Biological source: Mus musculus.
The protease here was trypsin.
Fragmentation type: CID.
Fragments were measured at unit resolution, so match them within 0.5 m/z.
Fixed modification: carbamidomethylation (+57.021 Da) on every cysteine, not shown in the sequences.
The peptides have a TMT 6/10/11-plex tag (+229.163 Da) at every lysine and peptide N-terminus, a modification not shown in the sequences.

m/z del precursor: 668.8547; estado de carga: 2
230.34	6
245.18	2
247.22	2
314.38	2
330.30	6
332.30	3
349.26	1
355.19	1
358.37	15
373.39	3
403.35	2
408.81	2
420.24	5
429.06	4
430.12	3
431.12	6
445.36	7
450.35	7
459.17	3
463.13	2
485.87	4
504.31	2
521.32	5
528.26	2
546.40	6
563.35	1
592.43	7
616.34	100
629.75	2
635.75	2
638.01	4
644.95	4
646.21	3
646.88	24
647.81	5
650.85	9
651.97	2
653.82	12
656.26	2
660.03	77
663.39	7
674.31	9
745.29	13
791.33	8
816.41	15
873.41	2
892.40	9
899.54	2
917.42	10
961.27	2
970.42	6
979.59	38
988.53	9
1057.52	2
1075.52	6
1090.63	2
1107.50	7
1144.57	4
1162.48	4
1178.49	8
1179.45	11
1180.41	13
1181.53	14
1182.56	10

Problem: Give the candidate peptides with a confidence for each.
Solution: QSTQAATASSR
Assignment confidence: 0.99
Also possible: none

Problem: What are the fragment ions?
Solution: 349.26 y3, 420.24 y4, 521.32 y5, 592.43 y6, 663.39 y7, 791.33 y8, 892.40 y9, 979.59 y10, 358.37 b1, 445.36 b2, 546.40 b3, 674.31 b4, 745.29 b5, 816.41 b6, 917.42 b7, 988.53 b8, 1075.52 b9, 1162.48 b10, 245.18 y2-NH3, 504.31 y5-NH3, 528.26 b3-H2O, 899.54 b7-H2O, 970.42 b8-H2O, 1057.52 b9-H2O, 1144.57 b10-H2O, 330.30 a1, 660.03 precursor-H2O++